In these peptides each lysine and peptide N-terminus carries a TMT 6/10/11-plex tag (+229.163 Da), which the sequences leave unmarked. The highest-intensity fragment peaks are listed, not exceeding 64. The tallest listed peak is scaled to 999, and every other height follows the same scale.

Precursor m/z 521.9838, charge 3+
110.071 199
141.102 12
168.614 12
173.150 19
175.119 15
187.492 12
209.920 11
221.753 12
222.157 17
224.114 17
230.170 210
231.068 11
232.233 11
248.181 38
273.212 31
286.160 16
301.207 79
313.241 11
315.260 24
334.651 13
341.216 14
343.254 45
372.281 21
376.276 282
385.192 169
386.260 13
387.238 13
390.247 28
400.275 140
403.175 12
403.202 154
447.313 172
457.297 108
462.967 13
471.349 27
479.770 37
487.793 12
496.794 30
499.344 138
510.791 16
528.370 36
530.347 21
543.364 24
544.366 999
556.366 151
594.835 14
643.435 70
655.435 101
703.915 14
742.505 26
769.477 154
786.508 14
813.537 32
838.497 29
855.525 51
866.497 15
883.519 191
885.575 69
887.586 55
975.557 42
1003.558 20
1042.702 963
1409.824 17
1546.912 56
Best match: INVVNNHPAK
Confidence in the match: 0.99
Chemical formula: C64[13C]8H120N18[15N]2O18
Precursor error: -0.2 ppm
Backbone bonds with an ion: 9 of 9
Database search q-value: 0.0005
Precursor neutral mass: 1562.930 Da
Order taken from the database: none
Fragment matches:
110.071 199 Imm-H
141.102 12 ?
168.614 12 ?
173.150 19 ?
175.119 15 ?
187.492 12 ?
209.920 11 ?
221.753 12 ?
222.157 17 ?
224.114 17 ?
230.170 210 tag ion
231.068 11 ?
232.233 11 ?
248.181 38 ?
273.212 31 ?
286.160 16 ?
301.207 79 ?
313.241 11 ?
315.260 24 a1
334.651 13 ?
341.216 14 y4^2
343.254 45 b1
372.281 21 ?
376.276 282 y1
385.192 169 ?
386.260 13 ?
387.238 13 ?
390.247 28 ?
400.275 140 ?
403.175 12 ?
403.202 154 ?
447.313 172 y2
457.297 108 b2
462.967 13 ?
471.349 27 ?
479.770 37 ?
487.793 12 ?
496.794 30 ?
499.344 138 ?
510.791 16 b7^2
528.370 36 a3
530.347 21 ?
543.364 24 ?
544.366 999 y3
556.366 151 b3
594.835 14 b9^2
643.435 70 ?
655.435 101 b4
703.915 14 ?
742.505 26 ?
769.477 154 b5
786.508 14 ?
813.537 32 ?
838.497 29 ?
855.525 51 a6
866.497 15 b6-NH3
883.519 191 b6
885.575 69 ?
887.586 55 ?
975.557 42 ?
1003.558 20 b7-NH3
1042.702 963 ?
1409.824 17 ?
1546.912 56 ?

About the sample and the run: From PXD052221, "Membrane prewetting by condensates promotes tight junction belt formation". Organism: Canis lupus familiaris. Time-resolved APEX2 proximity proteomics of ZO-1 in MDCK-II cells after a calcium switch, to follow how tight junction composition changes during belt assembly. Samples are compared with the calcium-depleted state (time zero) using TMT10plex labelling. Experimental condition: strain: MDCK-II. Proteolytic enzyme: trypsin. What were the spectra measured on? Orbitrap Fusion Lumos.